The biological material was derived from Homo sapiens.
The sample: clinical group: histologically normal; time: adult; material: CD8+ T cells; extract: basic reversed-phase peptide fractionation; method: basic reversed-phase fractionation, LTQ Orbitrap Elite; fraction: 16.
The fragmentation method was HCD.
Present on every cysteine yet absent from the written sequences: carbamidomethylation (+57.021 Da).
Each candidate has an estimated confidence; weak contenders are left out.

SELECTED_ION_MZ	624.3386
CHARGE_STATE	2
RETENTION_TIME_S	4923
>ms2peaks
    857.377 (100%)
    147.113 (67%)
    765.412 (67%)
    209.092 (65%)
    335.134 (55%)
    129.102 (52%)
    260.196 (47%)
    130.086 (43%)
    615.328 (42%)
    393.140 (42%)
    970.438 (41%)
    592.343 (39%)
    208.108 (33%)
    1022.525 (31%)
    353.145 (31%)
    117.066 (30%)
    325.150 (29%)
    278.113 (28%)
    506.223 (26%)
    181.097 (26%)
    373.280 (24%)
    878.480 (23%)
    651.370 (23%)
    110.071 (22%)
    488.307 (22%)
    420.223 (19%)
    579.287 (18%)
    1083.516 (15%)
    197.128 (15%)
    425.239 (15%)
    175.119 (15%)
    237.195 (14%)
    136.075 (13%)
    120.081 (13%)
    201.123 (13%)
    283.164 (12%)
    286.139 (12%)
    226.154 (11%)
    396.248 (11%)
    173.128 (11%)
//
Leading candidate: QPGSINYDLLK (high, 99%)
PTMs: none
Chemical formula: C56H90N14O18
Mass error: +5.5 ppm
Cleavages seen: 6 of 10
Species: Homo sapiens
Peak labels: 147.11: y1 | 260.20: y2 | 373.28: y3 | 488.31: y4 | 651.37: y5 | 765.41: y6 | 129.10: y1-H2O | 130.09: y1-NH3 | 208.11: b2-H2O | 209.09: b2-NH3 | 353.15: b4-NH3 | 579.29: b6-H2O | 857.38: b8-H2O | 615.33: precursor-H2O++ | 173.13: internal SI-CO | 201.12: internal SI | 278.11: internal NY | 393.14: internal NYD | 506.22: internal INYD | 136.08: imm. Y